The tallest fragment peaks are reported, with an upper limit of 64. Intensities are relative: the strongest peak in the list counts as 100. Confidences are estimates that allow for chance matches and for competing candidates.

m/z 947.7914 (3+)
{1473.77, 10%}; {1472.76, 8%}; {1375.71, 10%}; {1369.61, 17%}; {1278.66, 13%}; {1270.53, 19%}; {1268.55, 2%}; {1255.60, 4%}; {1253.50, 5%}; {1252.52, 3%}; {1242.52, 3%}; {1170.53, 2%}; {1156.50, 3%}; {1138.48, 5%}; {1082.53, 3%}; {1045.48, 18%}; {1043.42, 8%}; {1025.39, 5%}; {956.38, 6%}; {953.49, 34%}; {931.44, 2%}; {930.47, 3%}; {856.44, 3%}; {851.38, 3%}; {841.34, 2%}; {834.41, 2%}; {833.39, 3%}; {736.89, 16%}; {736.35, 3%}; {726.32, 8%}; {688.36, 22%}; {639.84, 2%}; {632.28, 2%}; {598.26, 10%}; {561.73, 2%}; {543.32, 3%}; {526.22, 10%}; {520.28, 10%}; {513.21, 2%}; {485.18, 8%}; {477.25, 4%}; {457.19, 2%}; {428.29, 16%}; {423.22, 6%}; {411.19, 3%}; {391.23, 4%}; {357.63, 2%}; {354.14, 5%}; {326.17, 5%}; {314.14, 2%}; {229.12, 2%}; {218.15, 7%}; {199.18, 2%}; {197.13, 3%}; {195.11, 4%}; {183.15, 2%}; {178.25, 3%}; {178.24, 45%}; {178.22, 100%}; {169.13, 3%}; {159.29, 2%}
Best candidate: TDHMIQDDSLNVPPPVEPPTDDPIAK - 99%
PTMs: none
Chemical formula: C123H193N31O44S
Mass error: -0.5 ppm
Matched intensity: 60%
Order not fixed by the main ion series: T1-H3, P15-V16, P19-D21, P23-I24, A25-K26
Ions assigned: 169.13 VP-CO internal, 195.11 PP internal, 197.13 VP internal, 218.15 y2, 229.12 VE internal, 314.14 PTD internal, 326.17 PVE internal, 354.14 b3, 391.23 VPPP internal, 411.19 PPTD internal, 423.22 PPVE internal, 428.29 y4, 457.19 a4, 477.25 y9²⁺, 485.18 b4, 513.21 b9-H2O²⁺, 520.28 PPPVE internal, 526.22 PPTDD internal, 543.32 y5, 598.26 b5, 639.84 y12²⁺, 688.36 y13²⁺, 726.32 b6, 736.89 y14²⁺, 841.34 b7, 856.44 y8, 953.49 y9, 956.38 b8, 1025.39 b9-H2O, 1043.42 b9, 1082.53 y10, 1138.48 b10-H2O, 1156.50 b10, 1252.52 b11-H2O, 1253.50 b11-NH3, 1270.53 b11, 1278.66 y12, 1369.61 b12, 1375.71 y13, 1472.76 y14, 1473.77 y14+i

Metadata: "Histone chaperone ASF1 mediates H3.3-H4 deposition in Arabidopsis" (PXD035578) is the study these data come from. The biological material was derived from Arabidopsis thaliana. Sample details: strain: Col-0; method: IP-MS, 140 min gradient, Orbitrap. Digestion: trypsin. Fragmentation = HCD.